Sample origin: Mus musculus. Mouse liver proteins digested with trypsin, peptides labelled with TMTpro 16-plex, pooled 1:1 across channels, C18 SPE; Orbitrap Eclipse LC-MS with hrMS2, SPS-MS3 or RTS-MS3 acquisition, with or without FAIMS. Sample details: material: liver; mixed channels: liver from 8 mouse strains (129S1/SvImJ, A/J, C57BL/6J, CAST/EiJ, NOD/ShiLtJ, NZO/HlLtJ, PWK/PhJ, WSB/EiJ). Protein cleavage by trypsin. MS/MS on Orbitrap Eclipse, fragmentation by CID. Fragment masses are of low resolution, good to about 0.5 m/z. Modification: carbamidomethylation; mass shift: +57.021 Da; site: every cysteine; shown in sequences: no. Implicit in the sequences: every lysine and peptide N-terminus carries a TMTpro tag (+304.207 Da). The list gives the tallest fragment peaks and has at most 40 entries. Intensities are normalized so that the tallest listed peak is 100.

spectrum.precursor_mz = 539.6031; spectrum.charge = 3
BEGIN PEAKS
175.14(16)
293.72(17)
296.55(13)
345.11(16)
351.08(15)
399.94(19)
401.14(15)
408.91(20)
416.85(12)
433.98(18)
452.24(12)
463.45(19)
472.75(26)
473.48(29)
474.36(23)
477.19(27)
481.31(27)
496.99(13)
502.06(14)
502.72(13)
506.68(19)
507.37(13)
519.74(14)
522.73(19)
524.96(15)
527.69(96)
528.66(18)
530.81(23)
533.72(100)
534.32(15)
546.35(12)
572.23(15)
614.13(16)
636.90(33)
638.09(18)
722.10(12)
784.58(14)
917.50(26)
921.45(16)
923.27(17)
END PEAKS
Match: GDHSDQQAELGR [confident]
PTMs: only the fixed ones | Molecular formula: C59[13C]7H106N20[15N]2O25 | Precursor error: -0.0 ppm | Share of listed intensity explained: 46% | Backbone bonds with an ion: 8 of 11 | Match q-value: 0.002 | From protein: Peroxisomal acyl-coenzyme A oxidase 3 (Acox3, Q9EPL9)
Assignments:
| m/z | ion |
|---|---|
| 175.14 | y1 |
| 345.11 | y3 |
| 502.06 | y9 2+ |
| 477.19 | b2 |
| 614.13 | b3 |
| 351.08 | b4 2+ |
| 408.91 | b5 2+ |
| 472.75 | b6 2+ |
| 572.23 | b8 2+ |
| 636.90 | b9 2+ |
| 722.10 | b11 2+ |
| 527.69 | b7-H2O 2+ |
| 533.72 | p-H2O 3+ |